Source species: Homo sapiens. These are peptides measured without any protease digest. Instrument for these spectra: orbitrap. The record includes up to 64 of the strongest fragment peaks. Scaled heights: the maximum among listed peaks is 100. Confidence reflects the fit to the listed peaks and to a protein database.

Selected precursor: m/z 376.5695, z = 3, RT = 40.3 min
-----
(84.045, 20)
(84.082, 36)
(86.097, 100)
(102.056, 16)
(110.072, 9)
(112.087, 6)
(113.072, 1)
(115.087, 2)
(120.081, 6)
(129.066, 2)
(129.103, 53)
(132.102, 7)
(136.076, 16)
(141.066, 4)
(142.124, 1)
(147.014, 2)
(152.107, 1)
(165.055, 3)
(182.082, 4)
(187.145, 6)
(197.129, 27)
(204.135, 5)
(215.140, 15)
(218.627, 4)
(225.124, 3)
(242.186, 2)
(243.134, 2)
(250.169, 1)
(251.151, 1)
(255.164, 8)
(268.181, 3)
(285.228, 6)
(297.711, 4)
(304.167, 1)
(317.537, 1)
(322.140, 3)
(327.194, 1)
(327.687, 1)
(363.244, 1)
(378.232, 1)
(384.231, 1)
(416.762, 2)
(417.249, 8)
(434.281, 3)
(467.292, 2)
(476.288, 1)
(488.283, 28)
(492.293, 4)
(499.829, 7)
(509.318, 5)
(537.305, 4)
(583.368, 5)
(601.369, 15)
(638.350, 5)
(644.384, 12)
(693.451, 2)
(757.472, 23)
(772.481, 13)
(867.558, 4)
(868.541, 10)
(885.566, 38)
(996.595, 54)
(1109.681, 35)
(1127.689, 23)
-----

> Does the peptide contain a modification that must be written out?
The answer is no.

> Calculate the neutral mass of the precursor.
Taking the proton mass 1.00728 off the m/z and then multiplying by 3 gives 1126.687 Da.

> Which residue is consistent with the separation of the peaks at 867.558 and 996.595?
Observed difference: 129.037. Matching residue: glutamate (E). Residue mass: 129.043.

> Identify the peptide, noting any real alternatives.
ELKRIAREL (confidence 0.99)

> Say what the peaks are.
y1 at 132.10; y3 at 417.25; y4 at 488.28; y5 at 601.37; y6 at 757.47; y7 at 885.57; y8 2+ at 499.83; b2 at 243.13; b7 at 867.56; b7 2+ at 434.28; b8 at 996.60; y7-NH3 at 868.54; b2-H2O at 225.12; b4-H2O at 509.32; b4-H2O 2+ at 255.16; b6-H2O at 693.45; a1 at 102.06; a2 at 215.14; precursor at 1127.69; int. LK at 242.19; immonium E-H2O at 84.05; immonium K-NH3 at 84.08; immonium L/I at 86.10; immonium R-NH3 at 112.09

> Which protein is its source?
ATP synthase F(0) complex subunit e, mitochondrial (ATP5ME, P56385), residues 53 to 61.

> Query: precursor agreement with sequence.
A theoretical m/z of 376.5680 puts the error at +3.9 ppm.

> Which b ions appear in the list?
b2, b7 and b8.